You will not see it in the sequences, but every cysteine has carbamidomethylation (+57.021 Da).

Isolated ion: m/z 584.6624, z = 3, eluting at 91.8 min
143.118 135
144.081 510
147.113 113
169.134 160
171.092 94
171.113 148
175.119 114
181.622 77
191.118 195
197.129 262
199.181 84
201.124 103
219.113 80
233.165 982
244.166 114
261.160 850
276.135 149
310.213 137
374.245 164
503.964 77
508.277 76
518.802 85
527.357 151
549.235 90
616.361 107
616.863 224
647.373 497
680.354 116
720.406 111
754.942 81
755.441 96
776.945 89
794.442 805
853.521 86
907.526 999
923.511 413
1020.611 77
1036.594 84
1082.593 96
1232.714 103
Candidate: AFGMIPVLPAFAGHVPK (prob. 0.90)
Formula: C85H130N20O18S
Share of listed intensity explained: 19%
Backbone bonds with an ion: 7 of 16
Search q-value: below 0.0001
Source protein: Alpha-N-acetylglucosaminidase (Naglu, G3HLX3)
Protein positions: 234-250
Neutral mass: 1750.965 Da
Marked peaks: y1 at 147.113 | y2 at 244.166 | y9 at 923.511 | y10 at 1036.594 | y10²⁺ at 518.802 | y12 at 1232.714 | y12²⁺ at 616.863 | b2 at 219.113 | b3 at 276.135 | a2 at 191.118 | internal-IPV at 310.213
Likely interfering peptide: FLLFSSLVNK (2+), giving b2 at 261.160 | b3 at 374.245 | y6 at 647.373 | y7 at 794.442 | b8 at 907.526 | y9 at 1020.611

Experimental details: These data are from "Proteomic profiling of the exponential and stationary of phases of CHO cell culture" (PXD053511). Sample source (organism): Cricetulus griseus. The enzyme used for digestion was trypsin. The spectra come from Orbitrap Eclipse, and fragmentation was by HCD.